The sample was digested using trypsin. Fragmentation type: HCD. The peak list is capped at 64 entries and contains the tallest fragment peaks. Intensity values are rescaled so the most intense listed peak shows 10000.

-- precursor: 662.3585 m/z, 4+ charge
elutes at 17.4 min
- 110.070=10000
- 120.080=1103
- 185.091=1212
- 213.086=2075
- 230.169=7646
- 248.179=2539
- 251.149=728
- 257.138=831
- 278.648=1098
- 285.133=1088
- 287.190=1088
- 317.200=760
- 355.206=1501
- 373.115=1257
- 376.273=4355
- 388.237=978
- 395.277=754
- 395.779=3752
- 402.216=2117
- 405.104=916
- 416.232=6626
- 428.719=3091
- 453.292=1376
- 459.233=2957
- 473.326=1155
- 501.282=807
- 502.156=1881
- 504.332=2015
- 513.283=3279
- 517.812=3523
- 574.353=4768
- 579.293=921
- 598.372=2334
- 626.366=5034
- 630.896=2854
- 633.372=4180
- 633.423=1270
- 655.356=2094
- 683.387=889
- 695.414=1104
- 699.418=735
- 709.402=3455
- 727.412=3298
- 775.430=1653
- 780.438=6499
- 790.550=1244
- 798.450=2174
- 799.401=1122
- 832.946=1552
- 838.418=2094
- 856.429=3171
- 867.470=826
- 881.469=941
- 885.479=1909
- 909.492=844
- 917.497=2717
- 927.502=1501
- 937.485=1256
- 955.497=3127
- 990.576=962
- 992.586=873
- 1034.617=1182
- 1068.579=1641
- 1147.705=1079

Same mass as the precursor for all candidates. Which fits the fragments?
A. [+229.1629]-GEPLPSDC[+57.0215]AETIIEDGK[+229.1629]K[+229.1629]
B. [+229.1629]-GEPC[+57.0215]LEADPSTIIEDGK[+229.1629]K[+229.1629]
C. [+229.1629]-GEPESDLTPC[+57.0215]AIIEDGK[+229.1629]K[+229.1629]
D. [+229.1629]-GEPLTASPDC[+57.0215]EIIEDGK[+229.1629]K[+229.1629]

Option D.

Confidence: very strong
Marked peaks: SP internal = 185.091, PD internal = 213.086, whole tag = 230.169, b1 = 287.190, PDC[+57.0215] internal = 373.115, y1 = 376.273, a2 = 388.237, y3²⁺ = 395.779, DC[+57.0215]E internal = 405.104, b2 = 416.232, y4²⁺ = 453.292, PDC[+57.0215]E internal = 502.156, b3 = 513.283, y5²⁺ = 517.812, y6²⁺ = 574.353, a4 = 598.372, b4 = 626.366, y7²⁺ = 630.896, y8²⁺ = 695.414, a5 = 699.418, b5-H2O = 709.402, b5 = 727.412, y9²⁺ = 775.430, b6-H2O = 780.438, y3 = 790.550, b6 = 798.450, y10²⁺ = 832.946, b7-H2O = 867.470, y11²⁺ = 881.469, b7 = 885.479, y5 = 1034.617, y6 = 1147.705